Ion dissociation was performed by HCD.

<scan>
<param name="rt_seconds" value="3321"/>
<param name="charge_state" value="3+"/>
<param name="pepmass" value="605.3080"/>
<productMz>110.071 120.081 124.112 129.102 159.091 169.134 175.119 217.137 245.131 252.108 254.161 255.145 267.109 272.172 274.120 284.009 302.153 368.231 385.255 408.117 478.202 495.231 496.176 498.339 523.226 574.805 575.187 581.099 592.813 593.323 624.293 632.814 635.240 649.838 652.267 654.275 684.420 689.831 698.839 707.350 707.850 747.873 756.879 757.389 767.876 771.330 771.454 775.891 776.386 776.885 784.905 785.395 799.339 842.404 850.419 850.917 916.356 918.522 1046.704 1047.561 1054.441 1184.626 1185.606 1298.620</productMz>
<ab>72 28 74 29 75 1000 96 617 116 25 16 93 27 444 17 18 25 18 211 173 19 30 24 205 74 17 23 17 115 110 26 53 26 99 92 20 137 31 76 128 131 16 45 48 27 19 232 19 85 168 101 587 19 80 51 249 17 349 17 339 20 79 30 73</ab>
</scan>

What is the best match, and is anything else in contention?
{"LMGVN(+0.98)NHEFSWLIPR": "95%"}

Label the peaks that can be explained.
a2+ (217.14), y13++ (785.40), y2+ (272.17), y7+ (918.52), y8+ (1047.56), y14++ (850.92), y6+ (771.45), y3+ (385.26), y4+ (498.34), y13-NH3++ (776.89), y5+ (684.42), y11++ M+1 (707.85), y11++ (707.35), b2+ (245.13), y9++ (592.81), y10++ (649.84), y1+ (175.12), y2-NH3+ (255.15), y13-H2O++ (776.39), y14-NH3++ (842.40), y9+ (1184.63), y11-NH3++ (698.84), imm(W) (159.09), imm(H) (110.07), y12++ (756.88), imm(F) (120.08), internal-HE (267.11), internal-NH (252.11), b3+ (302.15), internal-N(+0.98)NHE (496.18), y3-NH3+ (368.23), internal-SW (274.12), y12-H2O++ (747.87), y2-H2O+ (254.16)

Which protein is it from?
Carboxylesterase 3 (CES3, Q6UWW8), residues 340 to 354.

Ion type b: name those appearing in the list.
b2 and b3.